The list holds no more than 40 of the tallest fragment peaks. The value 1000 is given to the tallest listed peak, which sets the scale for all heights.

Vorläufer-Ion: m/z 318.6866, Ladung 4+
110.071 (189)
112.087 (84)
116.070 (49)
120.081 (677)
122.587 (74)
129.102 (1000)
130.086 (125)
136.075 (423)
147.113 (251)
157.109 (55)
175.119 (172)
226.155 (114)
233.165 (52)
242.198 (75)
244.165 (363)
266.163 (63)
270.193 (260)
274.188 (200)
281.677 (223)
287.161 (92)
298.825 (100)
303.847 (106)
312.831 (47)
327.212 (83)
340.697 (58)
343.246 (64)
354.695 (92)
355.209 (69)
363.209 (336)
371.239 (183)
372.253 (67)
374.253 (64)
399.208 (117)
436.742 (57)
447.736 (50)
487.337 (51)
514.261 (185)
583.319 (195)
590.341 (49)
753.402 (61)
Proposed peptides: {"HKPNIYFKPK": "near certain, 99%"}
PTMs: none
Error: -1.0 ppm
Explained intensity: 60%
Peak identities:
| m/z | ion |
|---|---|
| 110.07 | immonium H |
| 120.08 | immonium F |
| 122.59 | y2²⁺ |
| 129.10 | y1-H2O |
| 130.09 | y1-NH3 |
| 136.08 | immonium Y |
| 147.11 | y1 |
| 226.16 | y2-H2O |
| 244.17 | y2 |
| 266.16 | b2 |
| 287.16 | b5-NH3²⁺ |
| 303.85 | y7³⁺ |
| 363.21 | b3 |
| 590.34 | b5 |
| 753.40 | b6 |

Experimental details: Organisms in this study: Homo sapiens and Mus musculus. Sample conditions: strain: C57BL/6; material: cerebellum; genotype: Sacs knockout; extract: whole tissue lysate (8 M urea); method: Orbitrap Exploris 480. Proteins were cut into peptides with trypsin. The method of fragmentation was HCD.